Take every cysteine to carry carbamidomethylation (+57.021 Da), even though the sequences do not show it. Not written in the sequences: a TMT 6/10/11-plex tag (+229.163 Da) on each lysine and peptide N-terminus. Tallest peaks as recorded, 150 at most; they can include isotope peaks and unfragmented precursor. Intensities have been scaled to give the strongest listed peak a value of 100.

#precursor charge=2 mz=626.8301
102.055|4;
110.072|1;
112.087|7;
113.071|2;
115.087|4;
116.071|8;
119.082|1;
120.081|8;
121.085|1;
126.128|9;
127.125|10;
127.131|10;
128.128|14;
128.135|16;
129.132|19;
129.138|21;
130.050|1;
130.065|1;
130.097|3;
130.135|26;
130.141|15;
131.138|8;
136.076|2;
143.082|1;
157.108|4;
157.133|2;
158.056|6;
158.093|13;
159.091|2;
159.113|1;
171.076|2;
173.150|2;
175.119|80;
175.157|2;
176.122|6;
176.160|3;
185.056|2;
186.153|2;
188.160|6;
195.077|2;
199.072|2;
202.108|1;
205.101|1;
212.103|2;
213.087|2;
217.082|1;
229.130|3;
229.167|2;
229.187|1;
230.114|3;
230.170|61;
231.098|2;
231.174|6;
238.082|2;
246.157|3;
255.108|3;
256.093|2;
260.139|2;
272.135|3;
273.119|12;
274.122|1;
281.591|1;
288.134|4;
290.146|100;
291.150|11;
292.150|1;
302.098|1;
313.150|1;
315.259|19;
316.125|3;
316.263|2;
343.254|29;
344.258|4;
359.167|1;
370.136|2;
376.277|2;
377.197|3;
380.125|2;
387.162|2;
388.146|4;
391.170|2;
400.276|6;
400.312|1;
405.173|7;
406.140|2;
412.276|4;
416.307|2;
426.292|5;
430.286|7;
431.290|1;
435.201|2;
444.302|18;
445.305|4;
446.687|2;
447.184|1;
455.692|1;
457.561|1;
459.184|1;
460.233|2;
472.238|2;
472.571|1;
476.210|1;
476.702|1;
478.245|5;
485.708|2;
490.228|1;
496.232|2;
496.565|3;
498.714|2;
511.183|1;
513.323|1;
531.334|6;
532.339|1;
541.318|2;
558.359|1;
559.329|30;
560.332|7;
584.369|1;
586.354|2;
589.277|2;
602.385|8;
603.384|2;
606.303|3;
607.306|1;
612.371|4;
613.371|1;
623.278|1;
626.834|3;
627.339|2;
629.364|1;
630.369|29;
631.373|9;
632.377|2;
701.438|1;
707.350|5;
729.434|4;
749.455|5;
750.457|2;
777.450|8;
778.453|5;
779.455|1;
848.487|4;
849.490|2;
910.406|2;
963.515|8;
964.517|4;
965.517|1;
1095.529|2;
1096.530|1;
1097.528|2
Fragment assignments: 175.119 [y1+ +R]; 290.146 [y2+ +D]; 405.173 [y3+ +N(+0.98)]; 476.210 [y4+ +A]; 623.278 [y5+ +F]; 910.406 [y7+ +TW]; 343.254 [b1+ +I]; 444.302 [b2+ +T]; 777.450 [b4+ +WF]; 848.487 [b5+ +A]; 963.515 [b6+ +N(+0.98)]; 157.108 [y1-H2O+]; 158.093 [y1-NH3+]; 272.135 [y2-H2O+]; 273.119 [y2-NH3+]; 387.162 [y3-H2O+]; 388.146 [y3-NH3+]; 459.184 [y4-NH3+]; 426.292 [b2-H2O+]; 612.371 [b3-H2O+]; 315.259 [a1+]; 416.307 [a2+]; 602.385 [a3+]; 749.455 [a4+]; 626.834 [parent++]; 260.139 [int. TW-CO]; 288.134 [int. TW]; 302.098 [int. AN(+0.98)D]; 435.201 [int. TWF]; 112.087 [imm. R-NH3]; 120.081 [imm. F]; 159.091 [imm. W]; 230.170 [cleaved tag]; 126.128 [tag reporter]; 127.125 [tag reporter]; 127.131 [tag reporter]; 128.128 [tag reporter]; 128.135 [tag reporter]; 129.132 [tag reporter]; 129.138 [tag reporter]; 130.135 [tag reporter]; 130.141 [tag reporter]; 131.138 [tag reporter]; 121.085 [imm. F isotope]; 176.122 [y1+ isotope]; 231.174 [cleaved tag isotope]; 274.122 [y2-NH3+ isotope]; 291.150 [y2+ isotope]; 292.150 [y2+ 2nd isotope]; 316.263 [a1+ isotope]; 344.258 [b1+ isotope]; 445.305 [b2+ isotope]; 603.384 [a3+ isotope]; 613.371 [b3-H2O+ isotope]; 627.339 [parent++ isotope]; 750.457 [a4+ isotope]; 778.453 [b4+ isotope]; 779.455 [b4+ 2nd isotope]; 849.490 [b5+ isotope]; 964.517 [b6+ isotope]; 965.517 [b6+ 2nd isotope]
Putative peptide: ITWFAN(+0.98)DR, probability 99%
Elemental formula: C55[13C]4H86N13[15N]O16
Calculated mass: 1251.6451 Da
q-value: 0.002
Protein match: Titin (Ttn, A2ASS6)
Precursor neutral mass: 1251.646 Da
Order taken from the database: none

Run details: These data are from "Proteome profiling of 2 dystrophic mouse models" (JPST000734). The sample material stems from Mus musculus. The sample: strain: C57BL/6 background; material: tibialis anterior muscle; health: mixed: healthy and Duchenne muscular dystrophy models; time: 80 weeks of age; multiplexed genotypes: wild type, mdx, mdx52 (3 mice each); fraction: IEF fraction 17. Protease used: trypsin. The peptide ions were fragmented by HCD; the mass spectrometer was Q Exactive.